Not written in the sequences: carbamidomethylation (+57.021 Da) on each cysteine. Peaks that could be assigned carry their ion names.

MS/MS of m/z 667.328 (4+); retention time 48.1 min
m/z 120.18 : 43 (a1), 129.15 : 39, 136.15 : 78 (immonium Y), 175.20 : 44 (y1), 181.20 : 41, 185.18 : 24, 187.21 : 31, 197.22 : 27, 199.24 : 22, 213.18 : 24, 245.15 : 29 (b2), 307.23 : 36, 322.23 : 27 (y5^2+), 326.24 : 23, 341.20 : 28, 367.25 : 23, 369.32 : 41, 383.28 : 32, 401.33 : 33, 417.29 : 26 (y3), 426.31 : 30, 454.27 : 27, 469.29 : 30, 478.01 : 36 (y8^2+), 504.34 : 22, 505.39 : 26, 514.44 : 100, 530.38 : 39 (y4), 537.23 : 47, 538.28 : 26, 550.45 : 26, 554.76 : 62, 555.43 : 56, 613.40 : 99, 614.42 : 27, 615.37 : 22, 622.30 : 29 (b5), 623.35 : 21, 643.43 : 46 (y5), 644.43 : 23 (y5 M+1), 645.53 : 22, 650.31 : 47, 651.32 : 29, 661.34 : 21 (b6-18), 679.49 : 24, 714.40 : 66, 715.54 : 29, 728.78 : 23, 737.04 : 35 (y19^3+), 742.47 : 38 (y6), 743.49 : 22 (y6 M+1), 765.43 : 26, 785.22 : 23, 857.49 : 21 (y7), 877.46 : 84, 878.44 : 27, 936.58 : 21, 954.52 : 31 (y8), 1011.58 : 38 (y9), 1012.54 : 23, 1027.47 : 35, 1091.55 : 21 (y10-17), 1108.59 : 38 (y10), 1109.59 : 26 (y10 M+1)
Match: M[+15.9949]PTIYGVM[+15.9949]THEEHPGPDVLLLER [99%]
Molecular formula: C117H184N30O37S2
Calculated mass: 2665.2880 Da
Share of listed intensity explained: 32%
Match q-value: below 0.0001
Protein match: Uncharacterized protein YcbJ (ycbJ, P0AB04)
Position in protein: 72-94
Residues whose order the peaks leave open: M1-P2, T3-I4, G6-H13, L21-E22

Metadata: Sample from Escherichia coli. Experimental condition: material: cell pellet; medium: Mueller-Hinton II broth; time: overnight culture. The protease here was trypsin. The spectra come from Orbitrap Fusion Lumos, and fragmentation was by HCD. Fragment tolerance: 0.5 m/z.